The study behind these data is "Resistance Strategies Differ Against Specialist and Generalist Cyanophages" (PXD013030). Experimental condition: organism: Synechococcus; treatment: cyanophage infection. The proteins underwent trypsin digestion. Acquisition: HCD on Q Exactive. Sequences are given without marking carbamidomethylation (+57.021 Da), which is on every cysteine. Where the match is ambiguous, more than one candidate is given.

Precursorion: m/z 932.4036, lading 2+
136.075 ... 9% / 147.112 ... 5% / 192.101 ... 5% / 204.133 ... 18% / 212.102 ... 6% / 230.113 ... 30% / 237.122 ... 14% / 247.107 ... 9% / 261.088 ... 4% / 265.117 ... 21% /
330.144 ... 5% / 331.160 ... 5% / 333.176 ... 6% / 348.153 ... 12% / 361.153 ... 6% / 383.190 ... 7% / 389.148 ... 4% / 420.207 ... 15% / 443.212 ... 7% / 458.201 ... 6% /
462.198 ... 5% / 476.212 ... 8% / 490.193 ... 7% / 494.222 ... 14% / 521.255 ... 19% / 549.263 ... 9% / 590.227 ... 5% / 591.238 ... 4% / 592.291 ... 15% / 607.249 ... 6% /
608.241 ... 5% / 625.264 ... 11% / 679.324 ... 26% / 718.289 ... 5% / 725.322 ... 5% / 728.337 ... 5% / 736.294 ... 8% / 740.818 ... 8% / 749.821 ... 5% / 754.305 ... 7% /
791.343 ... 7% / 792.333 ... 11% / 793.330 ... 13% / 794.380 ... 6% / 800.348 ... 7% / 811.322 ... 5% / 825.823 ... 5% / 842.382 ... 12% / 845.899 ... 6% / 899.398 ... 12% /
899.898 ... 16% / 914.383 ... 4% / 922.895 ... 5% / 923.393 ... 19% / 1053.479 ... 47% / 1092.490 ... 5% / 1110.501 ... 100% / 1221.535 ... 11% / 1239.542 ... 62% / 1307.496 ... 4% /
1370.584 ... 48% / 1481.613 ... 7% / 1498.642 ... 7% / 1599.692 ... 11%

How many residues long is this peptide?
17 residues.

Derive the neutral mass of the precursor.
1862.793 Da, which is the difference m/z − 1.00728 multiplied by 2.

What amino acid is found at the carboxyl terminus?
Lysine, K.

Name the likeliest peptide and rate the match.
1. YTTQMEGPNYSATSEGK - near certain, 99%

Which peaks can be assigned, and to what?
136.075  imm Y
147.112  y1
204.133  y2
212.102  int(PN)
230.113  int(TQ)
237.122  a2
247.107  b2-H2O
261.088  int(ME)
265.117  b2
331.160  int(TTQ)
333.176  y3
348.153  b3-H2O
361.153  int(TQM)
389.148  int(QME)
420.207  y4
462.198  int(TTQM)
476.212  b4-H2O
490.193  int(TQME)
494.222  b4
521.255  y5
592.291  y6
607.249  b5-H2O
608.241  b5-NH3
625.264  b5
679.324  y7
736.294  b6-H2O
740.818  y14-H2O++
749.821  y14++
754.305  b6
791.343  y15-H2O++
800.348  y15++
811.322  b7
842.382  y8
923.393  prec-H2O++
1053.479  y10
1092.490  y11-H2O
1110.501  y11
1221.535  y12-H2O
1239.542  y12
1370.584  y13
1481.613  y14-NH3
1498.642  y14
1599.692  y15

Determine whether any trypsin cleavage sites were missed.
Zero.

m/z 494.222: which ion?
The signal at m/z 494.222 is annotated b4: the first 4 residues (YTTQ), charge 1+.